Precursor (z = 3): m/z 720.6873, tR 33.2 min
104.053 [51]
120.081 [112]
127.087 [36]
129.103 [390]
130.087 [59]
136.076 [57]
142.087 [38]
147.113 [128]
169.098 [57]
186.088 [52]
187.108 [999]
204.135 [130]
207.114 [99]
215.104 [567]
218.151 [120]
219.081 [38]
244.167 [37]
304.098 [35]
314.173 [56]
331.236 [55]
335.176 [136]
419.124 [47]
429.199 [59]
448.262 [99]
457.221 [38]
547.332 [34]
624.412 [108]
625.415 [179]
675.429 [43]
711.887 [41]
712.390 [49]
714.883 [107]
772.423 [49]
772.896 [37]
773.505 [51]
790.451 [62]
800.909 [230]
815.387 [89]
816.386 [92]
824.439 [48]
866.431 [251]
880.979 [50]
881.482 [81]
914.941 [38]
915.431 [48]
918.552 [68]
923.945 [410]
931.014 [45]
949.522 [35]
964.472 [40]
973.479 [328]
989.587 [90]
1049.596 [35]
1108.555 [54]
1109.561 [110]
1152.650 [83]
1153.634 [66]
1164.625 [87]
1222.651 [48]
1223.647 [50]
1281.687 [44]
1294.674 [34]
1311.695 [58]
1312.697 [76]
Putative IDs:
- DVVDMGDFEYAKDKVLMGK	99%
Mods: none
Calculated mass: 2159.0279 Da
Mass error: +5.6 ppm
Explained intensity: 69%
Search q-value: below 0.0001
Organism: Nitratidesulfovibrio vulgaris
Stretches of unproven order: D1-V2, G6-D7
Peak labels: 104.05 is imm M, 120.08 is imm F, 129.10 is y1-H2O, 130.09 is y1-NH3, 136.08 is imm Y, 147.11 is y1, 187.11 is a2, 204.14 is y2, 215.10 is b2, 304.10 is int. DMG, 314.17 is b3, 335.18 is y3, 419.12 is int. DMGD, 429.20 is b4, 448.26 is y4, 547.33 is y5, 675.43 is y6, 714.88 is y12(2+), 790.45 is y7, 800.91 is y14(2+), 866.43 is y15(2+), 914.94 is y16-H2O(2+), 915.43 is y16-NH3(2+), 918.55 is y8, 923.95 is y16(2+), 964.47 is y17-H2O(2+), 973.48 is y17(2+), 989.59 is y9, 1152.65 is y10, 1281.69 is y11

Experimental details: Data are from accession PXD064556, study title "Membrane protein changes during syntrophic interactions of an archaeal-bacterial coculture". The study's record names Nitratidesulfovibrio vulgaris str. Hildenborough and Methanococcus maripaludis S2. Sample conditions: material: whole cells; medium: CCMA medium, anaerobic, 37 °C; time: stationary phase. enzyme=trypsin. Precursors were fragmented using HCD; instrument: Orbitrap Exploris 480.